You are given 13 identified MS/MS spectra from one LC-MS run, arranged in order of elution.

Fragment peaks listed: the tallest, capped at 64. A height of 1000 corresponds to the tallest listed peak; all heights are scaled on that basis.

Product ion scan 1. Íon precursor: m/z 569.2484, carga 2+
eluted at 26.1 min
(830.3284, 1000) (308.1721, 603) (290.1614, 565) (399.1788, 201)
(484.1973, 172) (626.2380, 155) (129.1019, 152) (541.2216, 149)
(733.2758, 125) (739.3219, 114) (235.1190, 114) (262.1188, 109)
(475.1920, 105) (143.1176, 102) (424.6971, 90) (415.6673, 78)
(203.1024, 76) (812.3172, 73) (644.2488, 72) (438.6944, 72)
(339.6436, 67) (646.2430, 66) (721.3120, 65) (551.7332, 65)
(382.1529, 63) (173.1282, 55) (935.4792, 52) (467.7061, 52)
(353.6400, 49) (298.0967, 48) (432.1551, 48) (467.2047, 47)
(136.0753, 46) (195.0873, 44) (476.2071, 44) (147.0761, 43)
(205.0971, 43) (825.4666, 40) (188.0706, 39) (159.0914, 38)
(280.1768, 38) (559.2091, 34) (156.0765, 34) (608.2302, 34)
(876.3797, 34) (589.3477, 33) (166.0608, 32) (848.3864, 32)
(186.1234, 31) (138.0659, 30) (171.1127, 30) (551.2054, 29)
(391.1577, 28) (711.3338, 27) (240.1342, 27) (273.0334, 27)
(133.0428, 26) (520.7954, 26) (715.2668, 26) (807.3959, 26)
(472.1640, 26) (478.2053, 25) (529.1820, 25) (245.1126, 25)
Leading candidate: GIHPSSC[Carbamidomethyl]HGW (99%)
Modified residues: carbamidomethylation on C7
Calculated monoisotopic mass: 1136.4822 Da
Ions assigned: 133.0428 immonium C(cam); 143.1176 a2+; 159.0914 immonium W; 171.1127 b2+; 195.0873 int HG; 205.0971 y1+; 235.1190 int HP; 262.1188 y2+; 280.1768 a3+; 290.1614 b3-H2O+; 298.0967 int C[Carbamidomethyl]H; 308.1721 b3+; 399.1788 y3+; 415.6673 y7++; 432.1551 int PSSC[Carbamidomethyl]; 438.6944 b8++; 467.2047 b9++; 467.7061 b9++ isotope; 472.1640 int SSC[Carbamidomethyl]H; 475.1920 y8-H2O++; 484.1973 y8++; 559.2091 y4+; 626.2380 int PSSC[Carbamidomethyl]HG; 646.2430 y5+; 715.2668 y6-H2O+; 721.3120 b7-H2O+; 733.2758 y6+; 739.3219 b7+; 812.3172 y7-H2O+; 830.3284 y7+; 848.3864 a8+; 876.3797 b8+

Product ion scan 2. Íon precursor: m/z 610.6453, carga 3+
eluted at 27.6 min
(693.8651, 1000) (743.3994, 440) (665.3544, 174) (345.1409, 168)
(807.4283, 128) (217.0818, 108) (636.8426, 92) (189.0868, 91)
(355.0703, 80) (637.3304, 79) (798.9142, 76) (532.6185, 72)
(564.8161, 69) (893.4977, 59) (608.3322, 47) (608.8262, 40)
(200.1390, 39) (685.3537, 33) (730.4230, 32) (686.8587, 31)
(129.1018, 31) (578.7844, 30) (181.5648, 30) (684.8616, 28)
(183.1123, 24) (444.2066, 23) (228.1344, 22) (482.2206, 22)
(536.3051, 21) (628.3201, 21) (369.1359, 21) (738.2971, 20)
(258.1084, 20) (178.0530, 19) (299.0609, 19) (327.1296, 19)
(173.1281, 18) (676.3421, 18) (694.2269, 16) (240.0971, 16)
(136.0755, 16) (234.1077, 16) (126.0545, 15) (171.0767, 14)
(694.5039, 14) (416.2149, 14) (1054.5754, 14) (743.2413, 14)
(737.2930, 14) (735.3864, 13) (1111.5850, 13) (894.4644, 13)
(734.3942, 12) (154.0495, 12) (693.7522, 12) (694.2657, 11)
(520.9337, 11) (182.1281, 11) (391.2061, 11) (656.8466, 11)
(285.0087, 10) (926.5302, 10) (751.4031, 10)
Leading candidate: SEQVGGGSGGAGRGGAASRVL (90%)
Modified residues: none
Calculated monoisotopic mass: 1828.9140 Da
Ions assigned: 189.0868 a2+; 200.1390 int QV-CO; 217.0818 b2+; 228.1344 int QV; 240.0971 int EQ-H2O; 258.1084 int EQ; 327.1296 b3-H2O+; 345.1409 b3+; 416.2149 a4+; 444.2066 b4+; 536.3051 y12++; 564.8161 y13++; 608.3322 y14++; 636.8426 y15++; 656.8466 y16-NH3++; 665.3544 y16++; 684.8616 y17-H2O++; 685.3537 y17-NH3++; 693.8651 y17++; 730.4230 y8+; 734.3942 y18-H2O++; 743.3994 y18++; 798.9142 y19-NH3++; 807.4283 y19++; 1054.5754 y12-NH3+

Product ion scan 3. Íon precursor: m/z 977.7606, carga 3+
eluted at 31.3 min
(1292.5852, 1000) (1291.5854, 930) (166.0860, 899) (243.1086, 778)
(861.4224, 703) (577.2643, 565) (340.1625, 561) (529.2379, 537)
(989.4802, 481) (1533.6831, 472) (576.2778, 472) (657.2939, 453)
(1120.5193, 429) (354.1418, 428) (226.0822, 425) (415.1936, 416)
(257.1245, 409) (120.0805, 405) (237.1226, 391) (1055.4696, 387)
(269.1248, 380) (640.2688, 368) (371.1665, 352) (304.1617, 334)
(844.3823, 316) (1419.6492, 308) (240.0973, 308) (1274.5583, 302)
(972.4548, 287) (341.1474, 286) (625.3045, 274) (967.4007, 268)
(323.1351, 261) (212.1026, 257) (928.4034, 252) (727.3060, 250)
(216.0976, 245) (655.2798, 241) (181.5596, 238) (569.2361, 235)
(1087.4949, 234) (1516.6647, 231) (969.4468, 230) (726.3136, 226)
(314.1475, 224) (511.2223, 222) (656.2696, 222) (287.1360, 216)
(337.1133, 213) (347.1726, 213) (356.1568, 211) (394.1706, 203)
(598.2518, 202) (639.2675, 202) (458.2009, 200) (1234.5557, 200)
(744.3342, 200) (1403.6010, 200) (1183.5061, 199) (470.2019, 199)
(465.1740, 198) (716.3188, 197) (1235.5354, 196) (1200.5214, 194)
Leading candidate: ASQQNQSGPSGNNQNQGNMQREPNQAF (99%)
Modified residues: none
Calculated monoisotopic mass: 2930.2710 Da
Ions assigned: 120.0805 immonium F; 166.0860 y1+; 212.1026 int PN; 216.0976 int SQ; 237.1226 y2+; 243.1086 int QN; 257.1245 int QQ; 269.1248 b3-H2O+; 287.1360 b3+; 314.1475 int NQA; 323.1351 int EPN-H2O; 340.1625 int PNQ; 341.1474 int EPN; 347.1726 y3-H2O+; 356.1568 int PSGN; 371.1665 int QQN; 415.1936 b4+; 458.2009 int SQQN; 470.2019 int PSGNN; 511.2223 b5-H2O+; 529.2379 b5+; 576.2778 y5+; 640.2688 b6-NH3+; 657.2939 b6+; 726.3136 b7-H2O+; 727.3060 b7-NH3+; 744.3342 b7+; 861.4224 y7+; 972.4548 y8-NH3+; 989.4802 y8+; 1120.5193 y9+; 1234.5557 y10+; 1274.5583 y11-NH3+; 1291.5854 y11+; 1292.5852 y11+ isotope; 1419.6492 y12+; 1516.6647 y13-NH3+; 1533.6831 y13+

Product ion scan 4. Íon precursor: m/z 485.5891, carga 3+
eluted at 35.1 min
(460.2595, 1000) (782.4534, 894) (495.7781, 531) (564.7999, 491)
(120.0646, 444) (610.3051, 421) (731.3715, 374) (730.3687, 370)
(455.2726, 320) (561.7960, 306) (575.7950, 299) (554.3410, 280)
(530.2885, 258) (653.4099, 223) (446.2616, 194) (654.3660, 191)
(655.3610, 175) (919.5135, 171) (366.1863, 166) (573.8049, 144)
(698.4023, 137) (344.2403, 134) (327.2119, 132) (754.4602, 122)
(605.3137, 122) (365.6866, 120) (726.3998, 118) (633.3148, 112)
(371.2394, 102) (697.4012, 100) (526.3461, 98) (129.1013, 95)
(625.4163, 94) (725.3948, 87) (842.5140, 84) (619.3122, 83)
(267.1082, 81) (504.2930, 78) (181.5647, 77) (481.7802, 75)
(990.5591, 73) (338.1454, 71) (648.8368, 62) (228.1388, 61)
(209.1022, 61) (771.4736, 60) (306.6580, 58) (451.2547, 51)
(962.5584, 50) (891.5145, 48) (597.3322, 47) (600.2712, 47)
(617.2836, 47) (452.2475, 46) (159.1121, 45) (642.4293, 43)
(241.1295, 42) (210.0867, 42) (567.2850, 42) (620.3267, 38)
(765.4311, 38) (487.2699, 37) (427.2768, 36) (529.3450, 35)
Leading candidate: TRLPEGAPARGC[Carbamidomethyl]GL (90%)
Modified residues: carbamidomethylation on C12
Calculated monoisotopic mass: 1453.7460 Da
Ions assigned: 241.1295 b2-NH3+; 365.6866 y7++; 371.2394 b3+; 597.3322 b5+; 633.3148 y6+; 654.3660 b6+; 697.4012 a7+; 725.3948 b7+; 730.3687 y7+

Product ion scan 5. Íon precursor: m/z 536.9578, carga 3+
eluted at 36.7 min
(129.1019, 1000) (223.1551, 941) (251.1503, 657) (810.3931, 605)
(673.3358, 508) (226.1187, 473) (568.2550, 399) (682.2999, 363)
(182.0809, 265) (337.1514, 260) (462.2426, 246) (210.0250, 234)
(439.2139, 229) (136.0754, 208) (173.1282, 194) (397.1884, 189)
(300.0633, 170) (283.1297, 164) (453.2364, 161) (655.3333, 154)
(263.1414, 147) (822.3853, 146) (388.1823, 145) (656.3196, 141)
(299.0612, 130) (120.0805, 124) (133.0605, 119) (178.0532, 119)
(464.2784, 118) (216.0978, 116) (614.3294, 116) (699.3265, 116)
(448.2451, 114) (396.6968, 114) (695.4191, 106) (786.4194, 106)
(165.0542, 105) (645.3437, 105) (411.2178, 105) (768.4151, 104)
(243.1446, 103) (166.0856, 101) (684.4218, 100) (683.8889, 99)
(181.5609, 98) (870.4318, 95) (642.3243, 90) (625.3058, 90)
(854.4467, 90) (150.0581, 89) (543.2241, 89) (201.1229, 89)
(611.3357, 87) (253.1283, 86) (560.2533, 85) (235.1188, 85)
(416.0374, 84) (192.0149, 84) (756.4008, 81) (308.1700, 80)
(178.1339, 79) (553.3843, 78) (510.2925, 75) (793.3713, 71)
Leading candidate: NEERLIDKTKVTY (90%)
Modified residues: none
Calculated monoisotopic mass: 1607.8519 Da
Ions assigned: 136.0754 immonium Y; 182.0809 y1+; 216.0978 a2+; 283.1297 y2+; 510.2925 y4+; 611.3357 y5+; 614.3294 b10++; 625.3058 b5-NH3+; 642.3243 b5+; 854.4467 y7+; 870.4318 b7+

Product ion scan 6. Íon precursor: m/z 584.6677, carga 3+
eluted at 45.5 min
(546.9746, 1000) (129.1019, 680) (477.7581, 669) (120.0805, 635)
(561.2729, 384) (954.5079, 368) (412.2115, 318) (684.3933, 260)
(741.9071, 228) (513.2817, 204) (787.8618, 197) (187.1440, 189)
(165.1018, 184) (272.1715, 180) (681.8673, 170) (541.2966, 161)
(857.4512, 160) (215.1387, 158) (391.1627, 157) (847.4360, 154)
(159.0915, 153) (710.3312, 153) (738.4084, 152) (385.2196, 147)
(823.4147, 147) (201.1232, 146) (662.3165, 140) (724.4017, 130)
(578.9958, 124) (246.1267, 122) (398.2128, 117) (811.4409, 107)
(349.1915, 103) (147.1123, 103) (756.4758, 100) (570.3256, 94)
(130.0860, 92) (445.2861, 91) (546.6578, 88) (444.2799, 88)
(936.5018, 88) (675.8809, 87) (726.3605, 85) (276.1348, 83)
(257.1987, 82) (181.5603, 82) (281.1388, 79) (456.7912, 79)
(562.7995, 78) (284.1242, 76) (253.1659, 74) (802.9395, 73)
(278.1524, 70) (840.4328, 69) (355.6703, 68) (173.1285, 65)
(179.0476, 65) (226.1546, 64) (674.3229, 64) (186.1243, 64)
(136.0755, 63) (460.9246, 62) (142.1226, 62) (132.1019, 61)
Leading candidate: IRDQPTERQVRIQL (99%)
Modified residues: none
Calculated monoisotopic mass: 1750.9802 Da
Ions assigned: 132.1019 y1+; 253.1659 b2-NH3+; 385.2196 b3+; 456.7912 y7++; 513.2817 b4+; 546.9746 y13+++; 562.7995 b9++; 578.9958 prec-NH3+++; 675.8809 y11-NH3++; 681.8673 b11-NH3++; 684.3933 y11++; 738.4084 b12-NH3++; 741.9071 y12++; 756.4758 y6+; 811.4409 y13-NH3++; 840.4328 b7+

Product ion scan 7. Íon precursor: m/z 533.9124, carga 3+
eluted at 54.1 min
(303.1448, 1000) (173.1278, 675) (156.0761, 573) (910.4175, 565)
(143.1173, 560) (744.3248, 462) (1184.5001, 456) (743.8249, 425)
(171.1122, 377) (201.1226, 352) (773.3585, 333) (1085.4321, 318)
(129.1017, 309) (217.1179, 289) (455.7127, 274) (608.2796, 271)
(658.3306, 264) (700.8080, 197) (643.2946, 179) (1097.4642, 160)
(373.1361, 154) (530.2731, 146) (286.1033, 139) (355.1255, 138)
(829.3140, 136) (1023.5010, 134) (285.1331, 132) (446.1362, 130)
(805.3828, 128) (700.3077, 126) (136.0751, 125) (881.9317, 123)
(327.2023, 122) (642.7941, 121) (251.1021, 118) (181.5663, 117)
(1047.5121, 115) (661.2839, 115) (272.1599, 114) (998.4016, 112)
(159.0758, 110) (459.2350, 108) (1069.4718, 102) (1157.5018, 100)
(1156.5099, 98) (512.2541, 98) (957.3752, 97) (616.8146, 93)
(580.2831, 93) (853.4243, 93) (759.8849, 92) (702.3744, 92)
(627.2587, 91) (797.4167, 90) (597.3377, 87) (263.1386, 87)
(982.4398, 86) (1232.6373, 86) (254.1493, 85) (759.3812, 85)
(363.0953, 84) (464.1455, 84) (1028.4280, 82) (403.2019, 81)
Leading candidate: LSDC[Carbamidomethyl]TIHDGAAGVHF (99%)
Modified residues: carbamidomethylation on C4
Calculated monoisotopic mass: 1598.7147 Da
Ions assigned: 173.1278 a2+; 201.1226 b2+; 285.1331 y2-H2O+; 303.1448 y2+; 363.0953 int SDC[Carbamidomethyl]; 455.7127 y9++; 459.2350 y4+; 464.1455 int SDC[Carbamidomethyl]T; 512.2541 y10++; 530.2731 y5+; 642.7941 y12++; 643.2946 y12++ isotope; 658.3306 y7+; 700.3077 y13++; 700.8080 y13++ isotope; 743.8249 y14++; 744.3248 y14++ isotope; 773.3585 y8+; 910.4175 y9+; 1023.5010 y10+

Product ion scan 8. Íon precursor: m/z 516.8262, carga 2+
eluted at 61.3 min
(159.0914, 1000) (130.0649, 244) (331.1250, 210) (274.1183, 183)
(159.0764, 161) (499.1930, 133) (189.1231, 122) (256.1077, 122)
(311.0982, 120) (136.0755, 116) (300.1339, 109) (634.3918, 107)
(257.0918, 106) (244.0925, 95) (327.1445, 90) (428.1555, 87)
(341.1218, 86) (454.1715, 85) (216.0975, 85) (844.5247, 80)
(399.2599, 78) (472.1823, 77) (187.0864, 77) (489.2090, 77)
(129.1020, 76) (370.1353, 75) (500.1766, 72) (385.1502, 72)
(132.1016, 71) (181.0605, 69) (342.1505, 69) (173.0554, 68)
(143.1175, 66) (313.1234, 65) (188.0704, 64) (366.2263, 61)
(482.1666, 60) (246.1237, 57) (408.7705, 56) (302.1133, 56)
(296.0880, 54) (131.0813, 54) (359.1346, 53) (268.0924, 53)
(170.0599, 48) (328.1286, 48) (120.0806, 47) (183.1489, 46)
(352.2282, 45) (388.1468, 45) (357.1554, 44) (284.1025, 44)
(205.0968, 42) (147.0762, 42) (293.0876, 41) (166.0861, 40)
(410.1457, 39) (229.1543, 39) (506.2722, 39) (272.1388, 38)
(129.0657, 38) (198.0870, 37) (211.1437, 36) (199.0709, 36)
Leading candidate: KKITYPLGL (90%)
Modified residues: none
Calculated monoisotopic mass: 1031.6379 Da
Ions assigned: 132.1016 y1+; 136.0755 immonium Y; 189.1231 y2+; 366.2263 b6++; 399.2599 y4+; 634.3918 b5+; 844.5247 b7+

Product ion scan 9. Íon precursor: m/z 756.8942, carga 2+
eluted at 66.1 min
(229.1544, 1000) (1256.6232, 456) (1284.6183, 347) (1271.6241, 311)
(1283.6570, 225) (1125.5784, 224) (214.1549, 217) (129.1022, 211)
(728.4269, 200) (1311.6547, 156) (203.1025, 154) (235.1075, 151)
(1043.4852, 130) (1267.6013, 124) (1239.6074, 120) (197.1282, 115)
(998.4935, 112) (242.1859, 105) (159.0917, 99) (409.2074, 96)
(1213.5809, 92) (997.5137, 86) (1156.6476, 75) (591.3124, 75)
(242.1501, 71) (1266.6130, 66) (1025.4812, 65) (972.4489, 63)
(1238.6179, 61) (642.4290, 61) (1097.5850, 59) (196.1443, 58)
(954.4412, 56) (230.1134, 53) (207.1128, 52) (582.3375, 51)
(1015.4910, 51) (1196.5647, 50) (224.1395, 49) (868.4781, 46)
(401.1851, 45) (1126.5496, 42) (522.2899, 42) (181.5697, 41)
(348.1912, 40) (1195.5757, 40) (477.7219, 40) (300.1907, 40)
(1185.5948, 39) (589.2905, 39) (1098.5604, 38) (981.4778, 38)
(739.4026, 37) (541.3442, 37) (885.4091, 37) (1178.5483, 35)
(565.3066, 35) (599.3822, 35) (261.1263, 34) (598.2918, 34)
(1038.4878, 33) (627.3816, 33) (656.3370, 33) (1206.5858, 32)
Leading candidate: QLPSRPGFDGASAPL (90%)
Modified residues: none
Calculated monoisotopic mass: 1511.7732 Da
Ions assigned: 214.1549 a2+; 224.1395 b2-H2O+; 229.1544 y2+; 242.1501 b2+; 300.1907 y3+; 409.2074 b4-NH3+; 565.3066 b5-NH3+; 582.3375 b5+; 598.2918 b12-H2O++; 981.4778 b9-NH3+; 998.4935 b9+; 1038.4878 b10-NH3+; 1098.5604 a11+; 1126.5496 b11+; 1185.5948 a12+; 1195.5757 b12-H2O+; 1196.5647 b12-NH3+; 1213.5809 b12+; 1256.6232 a13+; 1266.6130 b13-H2O+; 1267.6013 b13-NH3+; 1271.6241 y13+; 1284.6183 b13+

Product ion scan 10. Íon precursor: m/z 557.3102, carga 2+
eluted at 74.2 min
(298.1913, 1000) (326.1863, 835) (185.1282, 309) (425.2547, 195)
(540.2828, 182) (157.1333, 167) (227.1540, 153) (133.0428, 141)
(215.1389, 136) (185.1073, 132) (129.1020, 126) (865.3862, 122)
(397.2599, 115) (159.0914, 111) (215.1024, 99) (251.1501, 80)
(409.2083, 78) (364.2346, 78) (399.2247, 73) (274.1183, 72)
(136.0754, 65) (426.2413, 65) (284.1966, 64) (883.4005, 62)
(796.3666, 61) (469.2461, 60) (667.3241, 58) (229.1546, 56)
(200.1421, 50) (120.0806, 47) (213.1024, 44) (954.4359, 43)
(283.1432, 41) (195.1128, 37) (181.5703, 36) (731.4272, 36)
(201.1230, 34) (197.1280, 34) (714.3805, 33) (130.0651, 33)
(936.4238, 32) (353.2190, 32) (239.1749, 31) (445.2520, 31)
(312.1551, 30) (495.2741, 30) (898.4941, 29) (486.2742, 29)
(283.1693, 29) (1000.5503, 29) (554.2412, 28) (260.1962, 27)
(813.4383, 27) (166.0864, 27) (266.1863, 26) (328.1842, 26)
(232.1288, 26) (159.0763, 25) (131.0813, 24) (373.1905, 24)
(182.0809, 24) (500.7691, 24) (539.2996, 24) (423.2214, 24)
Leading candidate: [Gln->pyro-Glu]-QLSADDLKKL (90%)
Modified residues: cyclisation to pyroglutamate on the N-terminus
Calculated monoisotopic mass: 1112.6077 Da
Ions assigned: 197.1280 a2+; 260.1962 y2+; 312.1551 b3+; 445.2520 y8++; 731.4272 y6+

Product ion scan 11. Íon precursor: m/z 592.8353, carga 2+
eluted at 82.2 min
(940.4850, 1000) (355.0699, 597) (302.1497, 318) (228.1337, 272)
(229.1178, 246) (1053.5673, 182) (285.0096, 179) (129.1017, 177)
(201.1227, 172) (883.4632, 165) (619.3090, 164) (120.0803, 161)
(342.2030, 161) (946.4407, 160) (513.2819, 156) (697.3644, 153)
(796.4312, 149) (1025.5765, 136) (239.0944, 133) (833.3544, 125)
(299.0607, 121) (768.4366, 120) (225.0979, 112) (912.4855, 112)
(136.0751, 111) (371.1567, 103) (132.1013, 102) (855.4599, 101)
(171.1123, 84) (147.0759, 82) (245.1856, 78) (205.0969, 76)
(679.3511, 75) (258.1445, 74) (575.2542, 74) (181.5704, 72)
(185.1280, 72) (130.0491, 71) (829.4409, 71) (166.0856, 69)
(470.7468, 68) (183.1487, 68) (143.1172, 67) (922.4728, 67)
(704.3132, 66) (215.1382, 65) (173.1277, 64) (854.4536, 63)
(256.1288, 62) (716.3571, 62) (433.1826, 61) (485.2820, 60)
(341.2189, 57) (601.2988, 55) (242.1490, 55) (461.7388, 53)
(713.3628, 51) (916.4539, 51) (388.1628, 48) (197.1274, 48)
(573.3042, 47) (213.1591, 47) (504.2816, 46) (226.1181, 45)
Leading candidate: ERNLPSVSGLL (99%)
Modified residues: none
Calculated monoisotopic mass: 1183.6561 Da
Ions assigned: 132.1013 y1+; 245.1856 y2+; 258.1445 int SGL; 461.7388 b9-H2O++; 470.7468 b9++; 485.2820 a4+; 513.2819 b4+; 679.3511 b6-H2O+; 697.3644 b6+; 768.4366 a7+; 796.4312 b7+; 883.4632 b8+; 912.4855 a9+; 922.4728 b9-H2O+; 940.4850 b9+; 1025.5765 a10+; 1053.5673 b10+
Looks chimeric with: KDLFDPIIEDRHGGY/3 at m/z 592.30, with 433.1826 y4+; 504.2816 b4+; 619.3090 b5+; 704.3132 y6+; 716.3571 b6+; 829.4409 b7+; 833.3544 y7+; 946.4407 y8+

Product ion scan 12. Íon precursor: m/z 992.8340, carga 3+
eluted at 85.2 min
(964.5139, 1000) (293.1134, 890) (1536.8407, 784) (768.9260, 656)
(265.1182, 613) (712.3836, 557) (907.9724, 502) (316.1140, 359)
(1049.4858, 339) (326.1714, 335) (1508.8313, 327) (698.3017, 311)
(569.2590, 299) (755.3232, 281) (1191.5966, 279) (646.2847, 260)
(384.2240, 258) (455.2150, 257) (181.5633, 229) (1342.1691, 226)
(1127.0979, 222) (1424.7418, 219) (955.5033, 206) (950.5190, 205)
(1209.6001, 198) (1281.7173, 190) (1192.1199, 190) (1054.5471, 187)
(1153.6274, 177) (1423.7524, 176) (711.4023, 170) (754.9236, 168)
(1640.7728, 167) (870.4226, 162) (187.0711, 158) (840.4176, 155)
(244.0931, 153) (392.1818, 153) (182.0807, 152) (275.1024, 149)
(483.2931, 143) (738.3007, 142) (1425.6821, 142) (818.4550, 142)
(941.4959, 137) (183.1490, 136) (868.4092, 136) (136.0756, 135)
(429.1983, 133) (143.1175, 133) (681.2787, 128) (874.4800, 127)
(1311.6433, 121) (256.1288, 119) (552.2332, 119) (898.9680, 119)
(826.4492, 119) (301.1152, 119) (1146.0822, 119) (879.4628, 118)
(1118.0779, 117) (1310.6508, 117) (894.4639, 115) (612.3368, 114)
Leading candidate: EYVPSAKVEVVEERQAIPLDENEGIY (90%)
Modified residues: none
Calculated monoisotopic mass: 2975.4764 Da
Ions assigned: 136.0756 immonium Y; 182.0807 y1+; 256.1288 int PSA; 265.1182 a2+; 275.1024 b2-H2O+; 293.1134 b2+; 301.1152 int NEG; 326.1714 int PLD; 384.2240 int PSAK; 392.1818 b3+; 455.2150 int PLDE; 483.2931 int PSAKV; 569.2590 int PLDEN; 612.3368 int PSAKVE; 698.3017 int PLDENE; 874.4800 b8+; 898.9680 b16-H2O++; 907.9724 b16++; 955.5033 b17-H2O++; 964.5139 b17++; 1049.4858 y9+; 1118.0779 b20-H2O++; 1127.0979 b20++; 1191.5966 b21++; 1192.1199 y21-H2O++

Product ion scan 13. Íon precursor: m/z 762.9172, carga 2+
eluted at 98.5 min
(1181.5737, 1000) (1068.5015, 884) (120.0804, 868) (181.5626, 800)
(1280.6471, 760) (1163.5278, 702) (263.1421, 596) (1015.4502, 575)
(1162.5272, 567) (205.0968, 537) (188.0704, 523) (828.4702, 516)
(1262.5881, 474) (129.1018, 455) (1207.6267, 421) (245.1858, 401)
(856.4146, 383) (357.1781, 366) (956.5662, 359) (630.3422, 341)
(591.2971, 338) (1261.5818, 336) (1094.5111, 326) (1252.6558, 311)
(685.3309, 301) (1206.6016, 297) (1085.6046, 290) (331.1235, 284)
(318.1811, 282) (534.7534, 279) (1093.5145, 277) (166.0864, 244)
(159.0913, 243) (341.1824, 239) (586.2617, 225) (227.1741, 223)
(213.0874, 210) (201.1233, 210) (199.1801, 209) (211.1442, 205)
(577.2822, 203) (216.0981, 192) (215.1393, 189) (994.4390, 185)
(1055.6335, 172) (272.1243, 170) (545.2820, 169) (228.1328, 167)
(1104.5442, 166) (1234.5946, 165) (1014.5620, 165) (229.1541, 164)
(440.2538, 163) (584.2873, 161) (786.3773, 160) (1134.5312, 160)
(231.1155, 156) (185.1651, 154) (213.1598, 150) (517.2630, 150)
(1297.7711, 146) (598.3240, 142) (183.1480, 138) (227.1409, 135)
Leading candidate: AAELGREEPDLVLL (90%)
Modified residues: none
Calculated monoisotopic mass: 1523.8195 Da
Ions assigned: 227.1741 y2-H2O+; 245.1858 y2+; 272.1243 b3+; 534.7534 b10++; 591.2971 b11++; 598.3240 b6+; 856.4146 b8+; 1068.5015 b10+; 1181.5737 b11+; 1252.6558 a12+; 1280.6471 b12+
Looks chimeric with: VHYGEVTNDFVML/2 at m/z 762.36, with 263.1421 y2+; 586.2617 b5+; 685.3309 b6+; 786.3773 b7+; 1015.4502 b9+; 1261.5818 b11+

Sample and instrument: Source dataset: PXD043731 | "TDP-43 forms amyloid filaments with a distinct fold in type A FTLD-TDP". The sample was taken from Homo sapiens. The protein sample was treated with chymotrypsin for digestion. Instrument used: Orbitrap Eclipse. Fragmentation used: HCD.